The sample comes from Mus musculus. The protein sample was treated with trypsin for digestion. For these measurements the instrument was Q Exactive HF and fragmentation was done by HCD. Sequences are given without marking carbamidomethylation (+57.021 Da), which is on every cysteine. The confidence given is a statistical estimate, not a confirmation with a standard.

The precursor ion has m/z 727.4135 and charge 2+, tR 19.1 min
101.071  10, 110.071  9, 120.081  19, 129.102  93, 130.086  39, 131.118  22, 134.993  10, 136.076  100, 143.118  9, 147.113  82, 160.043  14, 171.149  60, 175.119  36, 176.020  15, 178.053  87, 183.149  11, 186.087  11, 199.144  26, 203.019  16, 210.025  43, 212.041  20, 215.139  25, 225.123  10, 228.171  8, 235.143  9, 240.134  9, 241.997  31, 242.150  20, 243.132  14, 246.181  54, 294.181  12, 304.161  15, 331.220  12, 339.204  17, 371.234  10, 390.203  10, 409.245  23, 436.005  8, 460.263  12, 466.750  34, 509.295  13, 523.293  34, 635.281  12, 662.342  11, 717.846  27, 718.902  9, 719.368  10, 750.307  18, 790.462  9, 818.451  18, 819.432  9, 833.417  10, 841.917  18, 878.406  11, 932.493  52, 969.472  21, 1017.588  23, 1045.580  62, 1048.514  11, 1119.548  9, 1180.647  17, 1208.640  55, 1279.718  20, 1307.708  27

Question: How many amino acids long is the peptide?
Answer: Residues: 12.

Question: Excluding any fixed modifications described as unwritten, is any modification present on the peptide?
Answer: No, there is none to report.

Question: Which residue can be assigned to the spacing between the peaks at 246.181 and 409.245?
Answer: Gap 163.064: tyrosine (Y), residue mass 163.063.

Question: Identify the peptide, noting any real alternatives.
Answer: ITRYQGVNLYVK
Certainty: strong
Lower-ranked matches: SIRYQGINLYVK (very weak)
Another sequence also explains some of the peaks.

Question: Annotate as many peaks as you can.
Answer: 147.113 y1, 246.181 y2, 409.245 y3, 215.139 b2, 818.451 b7, 932.493 b8, 466.750 b8 2+, 1045.580 b9, 523.293 b9 2+, 1208.640 b10, 1307.708 b11, 129.102 y1-H2O, 130.086 y1-NH3, 228.171 y2-H2O, 1017.588 a9, 1180.647 a10, 1279.718 a11, 718.902 p-NH3 2+, 101.071 imm Q, 136.076 imm Y

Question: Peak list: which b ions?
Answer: b2, b7, b8, b9, b10 and b11.

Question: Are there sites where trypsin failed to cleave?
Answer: It contains 1, located after R3.